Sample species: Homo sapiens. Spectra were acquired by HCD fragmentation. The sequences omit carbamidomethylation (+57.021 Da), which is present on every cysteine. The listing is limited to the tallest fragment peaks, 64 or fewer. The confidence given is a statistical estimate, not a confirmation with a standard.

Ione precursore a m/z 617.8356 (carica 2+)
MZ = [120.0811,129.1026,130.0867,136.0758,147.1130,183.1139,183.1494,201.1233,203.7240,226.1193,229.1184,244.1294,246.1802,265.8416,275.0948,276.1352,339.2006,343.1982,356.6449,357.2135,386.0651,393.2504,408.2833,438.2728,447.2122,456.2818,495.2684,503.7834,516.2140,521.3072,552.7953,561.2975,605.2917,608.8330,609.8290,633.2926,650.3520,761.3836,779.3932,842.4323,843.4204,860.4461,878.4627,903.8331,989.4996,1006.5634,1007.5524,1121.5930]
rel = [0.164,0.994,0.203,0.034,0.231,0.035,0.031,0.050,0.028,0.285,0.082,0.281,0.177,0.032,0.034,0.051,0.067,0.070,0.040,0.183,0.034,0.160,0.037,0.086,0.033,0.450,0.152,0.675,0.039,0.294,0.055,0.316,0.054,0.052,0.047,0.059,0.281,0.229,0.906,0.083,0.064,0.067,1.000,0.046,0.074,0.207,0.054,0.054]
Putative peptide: LDKVEEGAFVK
Conf.: 99%
Share of listed intensity explained: 88%
Protein match: Differentially expressed in FDCP 6 homolog (DEF6, Q9H4E7)
Protein positions: 77-87
Organism: Homo sapiens
Order taken from the database: G7-A8
Peak identities: 878.4627 [y8] | 129.1026 [y1-H2O] | 779.3932 [y7] | 503.7834 [y9++] | 456.2818 [b4] | 561.2975 [y10++] | 521.3072 [y5] | 650.3520 [y6] | 244.1294 [internal DK] | 147.1130 [y1] | 761.3836 [y7-H2O] | 1006.5634 [y9] | 130.0867 [y1-NH3] | 357.2135 [b3] | 246.1802 [y2] | 120.0811 [imm(F)] | 393.2504 [y3] | 495.2684 [y9-NH3++] | 438.2728 [b4-H2O] | 842.4323 [b8] | 229.1184 [b2] | 989.4996 [b9] | 343.1982 [internal DKV] | 339.2006 [b3-H2O] | 860.4461 [y8-H2O] | 1121.5930 [y10] | 608.8330 [precursor-H2O++] | 276.1352 [internal GAF] | 201.1233 [a2]